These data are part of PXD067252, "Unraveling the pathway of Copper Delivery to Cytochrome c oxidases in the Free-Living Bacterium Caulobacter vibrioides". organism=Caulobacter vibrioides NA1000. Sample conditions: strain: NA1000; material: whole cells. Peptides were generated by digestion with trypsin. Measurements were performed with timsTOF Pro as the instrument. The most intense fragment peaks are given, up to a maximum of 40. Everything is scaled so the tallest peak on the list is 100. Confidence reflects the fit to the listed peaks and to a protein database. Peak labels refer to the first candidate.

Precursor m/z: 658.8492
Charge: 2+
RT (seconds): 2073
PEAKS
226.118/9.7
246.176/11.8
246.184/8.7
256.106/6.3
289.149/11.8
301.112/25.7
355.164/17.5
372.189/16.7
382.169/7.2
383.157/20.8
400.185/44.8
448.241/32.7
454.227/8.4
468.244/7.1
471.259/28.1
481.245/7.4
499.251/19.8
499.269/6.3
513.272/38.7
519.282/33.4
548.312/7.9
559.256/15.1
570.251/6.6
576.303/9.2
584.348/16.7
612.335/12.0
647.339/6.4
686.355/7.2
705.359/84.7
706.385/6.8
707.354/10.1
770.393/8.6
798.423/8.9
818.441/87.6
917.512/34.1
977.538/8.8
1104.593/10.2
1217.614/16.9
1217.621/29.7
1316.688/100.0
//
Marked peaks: 246.184 y2 +VK, 448.241 y4 +SD, 519.282 y5 +A, 705.359 y6 +W, 818.441 y7 +I, 917.512 y8 +V, 1217.614 y11 +N[+0.9840]GQ, 400.185 b4, 499.251 b5 +V, 612.335 b6 +I, 798.423 b7 +W, 382.169 b4-H2O, 383.157 b4-NH3, 481.245 b5-H2O, 372.189 a4, 471.259 a5, 1316.688 p
Sequences that fit: {"VN[+0.9840]GQVIWASDVK": "very high, 98%"}
Mods: deamidation on N2; Molecular formula: C59H93N15O19; Theoretical neutral mass: 1315.6772 Da; Bond coverage: 7 of 11; Protein: Parvulin-like PPIase (CCNA_03163, A0A0H3CAX1); Taxon: Caulobacter vibrioides; Observed mass: 1315.684 Da; Residues the ladder does not order: N2-Q4, S9-D10, V11-K12